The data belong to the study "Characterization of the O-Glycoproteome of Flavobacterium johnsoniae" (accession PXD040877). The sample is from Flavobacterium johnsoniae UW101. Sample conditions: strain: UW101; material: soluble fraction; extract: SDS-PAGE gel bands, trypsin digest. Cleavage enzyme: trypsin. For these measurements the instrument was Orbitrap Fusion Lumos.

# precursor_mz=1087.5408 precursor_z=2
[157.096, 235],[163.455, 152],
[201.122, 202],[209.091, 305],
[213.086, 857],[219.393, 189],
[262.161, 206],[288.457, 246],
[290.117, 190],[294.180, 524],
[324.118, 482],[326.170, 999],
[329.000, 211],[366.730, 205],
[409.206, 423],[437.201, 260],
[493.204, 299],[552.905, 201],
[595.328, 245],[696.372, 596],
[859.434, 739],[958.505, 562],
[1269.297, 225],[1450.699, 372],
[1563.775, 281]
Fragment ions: y2 +FK (294.18) | y5 +GMI (595.33) | y6 +T (696.37) | y7 +Y (859.43) | y8 +V (958.51) | y12 (1450.70) | y13 +L (1563.78) | b2 +GV (157.10) | int(TGM) (290.12) | int(VEP) (326.17) | int(SNYQ) (493.20)
Top candidate: GVEPDLLSNYQVYTGMIFK - high, 90%
Elemental formula: C100H152N22O30S
Monoisotopic mass: 2173.0765 Da
Precursor error: -4.4 ppm
Backbone bonds with an ion: 8 of 18
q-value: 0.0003
Precursor neutral mass: 2173.067 Da
Residues the ladder does not order: G1-V2, E3-L6, S8-Q11, G15-I17, F18-K19